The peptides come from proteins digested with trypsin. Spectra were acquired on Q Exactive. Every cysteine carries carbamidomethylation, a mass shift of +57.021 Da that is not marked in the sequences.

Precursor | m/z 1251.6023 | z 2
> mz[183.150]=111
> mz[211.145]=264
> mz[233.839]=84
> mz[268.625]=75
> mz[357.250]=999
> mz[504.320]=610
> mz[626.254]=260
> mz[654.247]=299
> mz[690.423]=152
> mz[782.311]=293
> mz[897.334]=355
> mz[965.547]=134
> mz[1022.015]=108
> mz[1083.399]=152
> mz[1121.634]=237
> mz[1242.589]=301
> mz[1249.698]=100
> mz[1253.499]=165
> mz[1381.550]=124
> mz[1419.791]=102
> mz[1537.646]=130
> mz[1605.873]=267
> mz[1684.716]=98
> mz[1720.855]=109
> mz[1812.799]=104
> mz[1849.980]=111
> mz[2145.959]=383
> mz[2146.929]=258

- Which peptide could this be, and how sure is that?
    SGDAEGHQDGEGIQGVFQSVFPIK: 0.99

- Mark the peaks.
    183.15 PI-CO internal
  211.15 PI internal
  357.25 y3
  504.32 y4
  626.25 a7
  654.25 b7
  690.42 y6
  782.31 b8
  897.33 b9
  965.55 y8
  1022.02 y19²⁺
  1083.40 b11
  1121.63 y10
  1242.59 prec-H2O²⁺
  1249.70 y11
  1253.50 b13
  1381.55 b14
  1419.79 y13
  1537.65 b16
  1605.87 y15
  1684.72 b17
  1812.80 b18
  2145.96 b21

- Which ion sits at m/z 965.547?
  The peak at m/z 965.547 comes from y8, that is, the last 8 residues (FQSVFPIK), charge 1+.